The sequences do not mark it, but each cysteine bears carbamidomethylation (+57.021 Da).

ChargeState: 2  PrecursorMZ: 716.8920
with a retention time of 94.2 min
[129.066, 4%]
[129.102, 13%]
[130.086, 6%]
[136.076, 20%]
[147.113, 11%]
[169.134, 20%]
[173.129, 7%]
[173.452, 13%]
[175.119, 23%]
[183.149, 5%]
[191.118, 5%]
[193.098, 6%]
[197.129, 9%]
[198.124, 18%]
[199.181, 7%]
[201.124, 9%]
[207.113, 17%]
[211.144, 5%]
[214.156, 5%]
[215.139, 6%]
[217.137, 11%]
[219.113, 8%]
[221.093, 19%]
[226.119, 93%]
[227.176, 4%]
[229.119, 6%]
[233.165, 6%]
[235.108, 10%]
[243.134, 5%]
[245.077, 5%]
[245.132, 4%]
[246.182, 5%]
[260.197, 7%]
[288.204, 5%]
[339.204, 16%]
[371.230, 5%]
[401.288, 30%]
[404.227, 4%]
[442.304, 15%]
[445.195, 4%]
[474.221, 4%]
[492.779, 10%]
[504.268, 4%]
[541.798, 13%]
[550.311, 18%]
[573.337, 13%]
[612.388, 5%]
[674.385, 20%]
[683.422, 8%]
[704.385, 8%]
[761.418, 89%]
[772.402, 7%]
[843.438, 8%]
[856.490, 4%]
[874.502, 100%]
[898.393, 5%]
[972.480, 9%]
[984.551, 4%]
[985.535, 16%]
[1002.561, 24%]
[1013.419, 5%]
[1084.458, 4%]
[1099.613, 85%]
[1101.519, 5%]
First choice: YGIPQISTGDILR (99%)
Formula: C64H105N17O20 | Matched intensity: 71% | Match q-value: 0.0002 | Species: Fusobacterium nucleatum | Neutral mass: 1431.769 Da
Identified fragments: 175.119 y1, 288.204 y2, 401.288 y3, 573.337 y5, 674.385 y6, 761.418 y7, 874.502 y8, 1002.561 y9, 1099.613 y10, 550.311 y10 2+, 221.093 b2, 856.490 y8-H2O, 984.551 y9-H2O, 985.535 y9-NH3, 492.779 y9-H2O 2+, 541.798 y10-NH3 2+, 193.098 a2, 173.129 internal IS-CO, 183.149 internal IP-CO, 198.124 internal PQ-CO, 199.181 internal IL-CO, 201.124 internal IS, 211.144 internal IP, 226.119 internal PQ, 227.176 internal IL, 229.119 internal DI, 339.204 internal IPQ, 136.076 Y immonium

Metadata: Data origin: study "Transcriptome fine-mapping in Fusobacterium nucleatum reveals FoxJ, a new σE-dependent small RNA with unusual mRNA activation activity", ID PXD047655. The origin of the sample is Fusobacterium nucleatum subsp. nucleatum ATCC 23726. The peptides come from proteins digested with trypsin. The measurements used Orbitrap Fusion as the mass spectrometer and HCD for fragmentation.